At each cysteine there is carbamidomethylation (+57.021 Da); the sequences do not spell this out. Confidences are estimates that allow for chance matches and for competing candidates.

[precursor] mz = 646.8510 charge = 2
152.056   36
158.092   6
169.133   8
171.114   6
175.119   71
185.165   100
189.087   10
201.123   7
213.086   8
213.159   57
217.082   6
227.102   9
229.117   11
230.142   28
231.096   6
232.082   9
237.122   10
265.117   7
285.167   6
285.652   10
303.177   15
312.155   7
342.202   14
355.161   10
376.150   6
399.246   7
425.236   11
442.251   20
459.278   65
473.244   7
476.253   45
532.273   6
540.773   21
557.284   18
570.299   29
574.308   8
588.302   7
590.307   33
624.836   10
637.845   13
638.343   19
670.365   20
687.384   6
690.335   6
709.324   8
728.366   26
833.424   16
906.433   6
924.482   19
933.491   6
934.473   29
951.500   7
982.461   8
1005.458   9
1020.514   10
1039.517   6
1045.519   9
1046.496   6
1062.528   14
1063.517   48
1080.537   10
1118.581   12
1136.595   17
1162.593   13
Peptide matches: {"IVETYLDQRR": "almost certain, 99%"}
Precursor mass error: -0.8 ppm; Bonds covered: 7 of 9; Protein match: Sulfite reductase, putative (SPO2634, Q5LQ62)
Ion assignments: 175.119 (y_1), 459.278 (y_3), 574.308 (y_4), 687.384 (y_5), 951.500 (y_7), 476.253 (y_7++), 1080.537 (y_8), 540.773 (y_8++), 590.307 (y_9++), 213.159 (b_2), 342.202 (b_3), 1118.581 (b_9), 158.092 (y_1-NH3), 442.251 (y_3-NH3), 670.365 (y_5-NH3), 833.424 (y_6-NH3), 933.491 (y_7-H2O), 934.473 (y_7-NH3), 1062.528 (y_8-H2O), 1063.517 (y_8-NH3), 1162.593 (y_9-NH3), 425.236 (b_4-H2O), 588.302 (b_5-H2O), 185.165 (a_2), 637.845 (p-H2O++), 638.343 (p-NH3++), 201.123 (internal-VE-CO), 213.086 (internal-ET-H2O), 229.117 (internal-VE), 231.096 (internal-ET), 237.122 (internal-TY-CO), 265.117 (internal-TY), 285.167 (internal-QR)

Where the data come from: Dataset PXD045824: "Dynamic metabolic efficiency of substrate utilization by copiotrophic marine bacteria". Organisms in this study: Alteromonas macleodii and Ruegeria pomeroyi DSS-3. Experimental condition: strain: DSS-3; material: cells; medium: glucose + acetate. Cleaved with trypsin. Acquisition was done on Orbitrap Fusion.